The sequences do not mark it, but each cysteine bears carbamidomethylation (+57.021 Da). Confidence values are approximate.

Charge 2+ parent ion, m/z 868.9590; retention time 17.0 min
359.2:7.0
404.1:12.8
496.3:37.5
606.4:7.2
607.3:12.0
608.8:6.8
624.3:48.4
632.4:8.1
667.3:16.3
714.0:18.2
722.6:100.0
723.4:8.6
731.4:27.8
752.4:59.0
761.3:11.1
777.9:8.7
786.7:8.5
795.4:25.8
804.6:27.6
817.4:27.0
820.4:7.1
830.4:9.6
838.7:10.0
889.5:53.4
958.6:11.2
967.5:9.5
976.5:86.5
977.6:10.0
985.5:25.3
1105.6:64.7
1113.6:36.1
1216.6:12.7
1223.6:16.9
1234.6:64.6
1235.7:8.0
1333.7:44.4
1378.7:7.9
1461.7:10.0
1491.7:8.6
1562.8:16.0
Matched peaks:
359.2,y3+
496.3,y4+
624.3,y5+
752.4,y6+
889.5,y7+
976.5,y8+
1105.6,y9+
1234.6,y10+
1333.7,y11+
667.3,y11++
1461.7,y12+
731.4,y12++
795.4,y13++
404.1,b3+
632.4,b5+
761.3,b6+
985.5,b8+
1113.6,b9+
1378.7,b11+
1491.7,b12+
1562.8,b13+
606.4,y5-H2O+
607.3,y5-NH3+
1216.6,y10-H2O+
608.8,y10-H2O++
830.4,b7-H2O+
967.5,b8-H2O+
1223.6,b10-H2O+
820.4,a7+
977.6,y8+ iso1
1235.7,y10+ iso1
Peptide matches:
#1 FKQVEESHKQHLAR (very high, 99%)
Modifications: none
Formula: C76H121N25O22
Calculated mass: 1735.9118 Da
Share of listed intensity explained: 78%
Neutral mass: 1735.903 Da
Order taken from the database: none

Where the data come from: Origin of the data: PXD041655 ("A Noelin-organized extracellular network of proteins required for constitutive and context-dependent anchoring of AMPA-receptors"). Species listed for the study: Mus musculus and Rattus norvegicus. Recorded for this sample: method: Orbitrap Elite, nanoLC-MS/MS, CID top-10, positive; genotype: wild type; treatment: affinity purification with anti-His-tag antibody. Protein digestion was performed with trypsin. These are CID spectra. Expect fragment mass errors of up to 0.5 m/z.